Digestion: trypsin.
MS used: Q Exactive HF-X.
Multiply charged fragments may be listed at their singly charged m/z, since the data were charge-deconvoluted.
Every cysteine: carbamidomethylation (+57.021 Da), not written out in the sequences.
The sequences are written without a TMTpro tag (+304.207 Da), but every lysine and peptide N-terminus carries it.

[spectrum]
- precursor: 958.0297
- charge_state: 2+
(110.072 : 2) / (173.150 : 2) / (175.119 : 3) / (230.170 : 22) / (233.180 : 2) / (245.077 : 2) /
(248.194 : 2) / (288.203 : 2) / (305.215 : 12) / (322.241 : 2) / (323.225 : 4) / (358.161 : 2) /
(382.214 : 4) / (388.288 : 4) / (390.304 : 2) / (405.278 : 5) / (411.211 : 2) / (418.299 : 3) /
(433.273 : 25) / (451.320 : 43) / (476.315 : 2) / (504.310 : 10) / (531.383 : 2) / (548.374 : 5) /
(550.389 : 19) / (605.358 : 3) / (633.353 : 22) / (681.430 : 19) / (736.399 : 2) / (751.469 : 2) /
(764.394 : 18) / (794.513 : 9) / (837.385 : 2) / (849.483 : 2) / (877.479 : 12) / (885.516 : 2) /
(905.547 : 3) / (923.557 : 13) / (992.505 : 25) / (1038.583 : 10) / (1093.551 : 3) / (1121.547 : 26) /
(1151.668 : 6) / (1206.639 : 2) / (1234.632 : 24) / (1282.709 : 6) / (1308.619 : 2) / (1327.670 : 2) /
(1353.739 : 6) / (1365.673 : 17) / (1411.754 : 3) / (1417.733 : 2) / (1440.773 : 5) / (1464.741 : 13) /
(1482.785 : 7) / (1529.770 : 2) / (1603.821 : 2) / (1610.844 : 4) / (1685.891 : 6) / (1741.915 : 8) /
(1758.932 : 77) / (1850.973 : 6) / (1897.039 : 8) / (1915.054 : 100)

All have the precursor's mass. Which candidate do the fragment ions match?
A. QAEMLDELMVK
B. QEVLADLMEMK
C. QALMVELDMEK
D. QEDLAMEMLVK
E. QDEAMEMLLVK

QAEMLDELMVK (A). Count of matched b and y ions: 20 for A, 5 for B, 6 for C, 11 for D and 6 for E.

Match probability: 0.99
Marked peaks:
- y1, 451.320
- y2, 550.389
- y3, 681.430
- y4, 794.513
- y5, 923.557
- y6, 1038.583
- y7, 1151.668
- y8, 1282.709
- y9, 1411.754
- y10, 1482.785
- b1, 433.273
- b2, 504.310
- b3, 633.353
- b4, 764.394
- b5, 877.479
- b6, 992.505
- b7, 1121.547
- b8, 1234.632
- b9, 1365.673
- b10, 1464.741
- y5-H2O, 905.547
- a1, 405.278
- a2, 476.315
- a3, 605.358
- a4, 736.399
- a5, 849.483
- a7, 1093.551
- a8, 1206.639
- prec, 1915.054
- internal DE, 245.077
- internal LDE, 358.161
- cleaved tag, 305.215